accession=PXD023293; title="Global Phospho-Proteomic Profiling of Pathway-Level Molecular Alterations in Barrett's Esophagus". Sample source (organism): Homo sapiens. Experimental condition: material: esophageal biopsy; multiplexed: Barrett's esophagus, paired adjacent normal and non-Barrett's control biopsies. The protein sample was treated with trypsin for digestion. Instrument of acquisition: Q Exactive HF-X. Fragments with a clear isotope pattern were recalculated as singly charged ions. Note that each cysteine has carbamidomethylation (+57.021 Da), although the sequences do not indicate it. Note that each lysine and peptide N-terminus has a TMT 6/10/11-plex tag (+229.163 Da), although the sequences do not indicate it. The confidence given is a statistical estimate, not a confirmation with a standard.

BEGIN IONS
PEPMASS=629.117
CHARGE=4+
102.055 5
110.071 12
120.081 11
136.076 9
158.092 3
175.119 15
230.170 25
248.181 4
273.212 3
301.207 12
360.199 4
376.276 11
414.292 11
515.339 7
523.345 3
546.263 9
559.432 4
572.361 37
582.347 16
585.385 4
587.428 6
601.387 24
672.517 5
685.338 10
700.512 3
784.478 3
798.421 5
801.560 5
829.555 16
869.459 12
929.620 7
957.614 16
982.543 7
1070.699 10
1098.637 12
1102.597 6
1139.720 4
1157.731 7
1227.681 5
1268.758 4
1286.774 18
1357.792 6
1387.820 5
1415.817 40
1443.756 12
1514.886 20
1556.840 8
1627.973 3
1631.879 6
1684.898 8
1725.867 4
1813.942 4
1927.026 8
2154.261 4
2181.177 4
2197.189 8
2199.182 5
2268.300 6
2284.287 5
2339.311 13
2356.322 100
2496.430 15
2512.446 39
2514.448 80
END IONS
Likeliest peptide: KLEQLSEEVLAIRGENAR 0.99
Modifications: only the fixed ones; Calculated mass: 2512.4379 Da; Intensity explained: 42%; Backbone bonds with an ion: 14 of 17
Fragment matches: 102.055 immonium E, 158.092 y1-NH3, 175.119 y1, 230.170 intact tag, 360.199 y3, 546.263 y5, 559.432 a1, 587.428 b1, 672.517 a2, 685.338 y6-NH3, 700.512 b2, 798.421 y7-NH3, 801.560 a3, 829.555 b3, 869.459 y8-NH3, 929.620 a4, 957.614 b4, 982.543 y9-NH3, 1070.699 b5, 1098.637 y10, 1139.720 b6-H2O, 1157.731 b6, 1227.681 y11, 1268.758 b7-H2O, 1286.774 b7, 1387.820 a8, 1415.817 b8, 1443.756 y13, 1514.886 b9, 1556.840 y14, 1627.973 b10, 1684.898 y15, 1813.942 y16, 1927.026 y17, 2154.261 b15, 2268.300 b16